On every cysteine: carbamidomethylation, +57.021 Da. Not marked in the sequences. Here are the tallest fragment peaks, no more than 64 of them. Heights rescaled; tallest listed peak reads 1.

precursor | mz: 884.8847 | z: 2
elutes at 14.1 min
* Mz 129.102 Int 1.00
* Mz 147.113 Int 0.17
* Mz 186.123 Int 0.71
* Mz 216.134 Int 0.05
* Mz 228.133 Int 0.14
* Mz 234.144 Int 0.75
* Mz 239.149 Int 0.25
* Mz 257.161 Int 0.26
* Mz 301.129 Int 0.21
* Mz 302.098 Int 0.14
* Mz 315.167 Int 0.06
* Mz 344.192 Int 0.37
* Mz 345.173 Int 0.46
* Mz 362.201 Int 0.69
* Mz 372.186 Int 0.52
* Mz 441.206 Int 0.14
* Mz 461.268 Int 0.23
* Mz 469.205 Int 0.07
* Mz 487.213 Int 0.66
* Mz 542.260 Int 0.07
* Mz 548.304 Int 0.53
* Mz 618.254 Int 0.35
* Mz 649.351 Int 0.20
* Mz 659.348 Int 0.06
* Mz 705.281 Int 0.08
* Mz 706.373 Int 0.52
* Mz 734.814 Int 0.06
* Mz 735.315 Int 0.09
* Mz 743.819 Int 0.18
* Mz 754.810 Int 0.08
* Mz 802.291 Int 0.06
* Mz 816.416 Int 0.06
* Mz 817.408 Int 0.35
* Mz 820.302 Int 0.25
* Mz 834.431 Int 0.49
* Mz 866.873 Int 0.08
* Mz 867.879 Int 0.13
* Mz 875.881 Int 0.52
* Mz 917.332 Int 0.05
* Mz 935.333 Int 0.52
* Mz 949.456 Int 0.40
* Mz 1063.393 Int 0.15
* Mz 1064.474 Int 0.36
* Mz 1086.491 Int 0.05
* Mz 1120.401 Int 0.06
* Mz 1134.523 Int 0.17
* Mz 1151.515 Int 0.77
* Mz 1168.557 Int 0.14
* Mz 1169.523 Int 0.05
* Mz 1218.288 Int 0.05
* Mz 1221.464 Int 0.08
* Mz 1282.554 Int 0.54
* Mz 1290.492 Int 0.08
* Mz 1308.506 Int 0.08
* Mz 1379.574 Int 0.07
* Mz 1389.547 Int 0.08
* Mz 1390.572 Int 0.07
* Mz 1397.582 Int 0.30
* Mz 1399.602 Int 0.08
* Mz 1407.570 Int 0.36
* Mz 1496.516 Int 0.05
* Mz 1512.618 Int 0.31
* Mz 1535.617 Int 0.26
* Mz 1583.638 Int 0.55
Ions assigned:
ion	m/z
y_1	147.11
y_2	234.14
y_3	362.20
y_4	461.27
y_5	548.30
y_6	649.35
y_7	706.37
y_8	834.43
y_9	949.46
y_10	1064.47
y_11	1151.52
y_12	1282.55
y_13	1397.58
y_14	1512.62
y_15	1583.64
b_2	186.12
b_3	257.16
b_4	372.19
b_5	487.21
b_6	618.25
b_7	705.28
b_8	820.30
b_9	935.33
b_10	1063.39
b_11	1120.40
b_12	1221.46
b_13	1308.51
b_14	1407.57
b_15	1535.62
y_1-H2O	129.10
y_2-H2O	216.13
y_3-H2O	344.19
y_3-NH3	345.17
y_8-H2O	816.42
y_8-NH3	817.41
y_13-H2O	1379.57
b_3-H2O	239.15
b_5-H2O	469.21
b_8-H2O	802.29
b_9-H2O	917.33
b_13-H2O	1290.49
b_14-H2O	1389.55
p-H2O²⁺	875.88
VQ internal	228.13
ADD internal	302.10
KAD internal	315.17
Candidates:
* GKADDMSDDQGTSVQSK - almost certain
PTMs: none | Source protein: Chromatin assembly factor 1 subunit A (CHAF1A, Q13111) | Precursor neutral mass: 1767.755 Da

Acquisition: This sample is of Homo sapiens origin. Experimental condition: strain: K562; treatment: none (nuclear proteome); extract: nuclear extract, FASP digest; method: label-free, SAX fractionation; fraction: SAX pH 8. Proteins were subjected to digestion with trypsin. Which fragmentation method? HCD.